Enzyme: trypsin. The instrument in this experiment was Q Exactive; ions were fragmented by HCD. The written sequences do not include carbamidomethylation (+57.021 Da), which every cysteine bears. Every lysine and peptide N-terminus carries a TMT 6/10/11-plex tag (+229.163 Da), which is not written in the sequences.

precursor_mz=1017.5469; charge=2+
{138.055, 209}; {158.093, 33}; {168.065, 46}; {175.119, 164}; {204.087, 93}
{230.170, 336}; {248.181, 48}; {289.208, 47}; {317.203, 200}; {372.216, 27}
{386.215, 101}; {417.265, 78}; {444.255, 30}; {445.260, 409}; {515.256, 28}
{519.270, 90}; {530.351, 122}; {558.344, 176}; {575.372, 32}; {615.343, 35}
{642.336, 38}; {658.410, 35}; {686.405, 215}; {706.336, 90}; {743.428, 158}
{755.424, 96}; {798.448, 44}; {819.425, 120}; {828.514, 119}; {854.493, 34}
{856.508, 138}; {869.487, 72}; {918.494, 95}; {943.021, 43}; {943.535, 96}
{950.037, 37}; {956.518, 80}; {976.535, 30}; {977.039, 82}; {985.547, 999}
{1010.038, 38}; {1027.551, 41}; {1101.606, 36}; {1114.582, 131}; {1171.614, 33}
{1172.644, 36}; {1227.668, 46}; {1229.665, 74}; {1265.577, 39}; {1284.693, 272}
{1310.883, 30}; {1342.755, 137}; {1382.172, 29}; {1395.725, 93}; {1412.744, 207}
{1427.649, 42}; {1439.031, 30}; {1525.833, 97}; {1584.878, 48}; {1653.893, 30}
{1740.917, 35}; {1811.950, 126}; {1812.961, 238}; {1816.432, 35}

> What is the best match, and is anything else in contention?
SQLQGLSASAGLLEQM[Oxidation]R [very high]

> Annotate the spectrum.
y1 (175.119); b1 (317.203); b2 (445.260); b3 (558.344); b4 (686.405); b5 (743.428); b6 (856.508); b7 (943.535); b9 (1101.606); b10 (1172.644); b11 (1229.665); b12 (1342.755); b14 (1584.878); y1-NH3 (158.093); y3-CH4SO (386.215); y4-CH4SO (515.256); y7-CH4SO (798.448); y8-CH4SO (869.487); y9-CH4SO (956.518); y10-CH4SO (1027.551); y11-CH4SO (1114.582); y12-CH4SO (1227.668); y13-CH4SO (1284.693); y14-CH4SO (1412.744); y15-CH4SO (1525.833); y16-CH4SO (1653.893); a1 (289.208); a2 (417.265); a3 (530.351); a4 (658.410); a6 (828.514); parent-CH4SO^2 (985.547); whole tag (230.170)

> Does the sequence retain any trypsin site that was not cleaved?
Count: 0.

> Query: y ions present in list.
y1.

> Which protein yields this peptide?
Laminin subunit alpha-3 (LAMA3, Q16787), residues 1845 to 1861.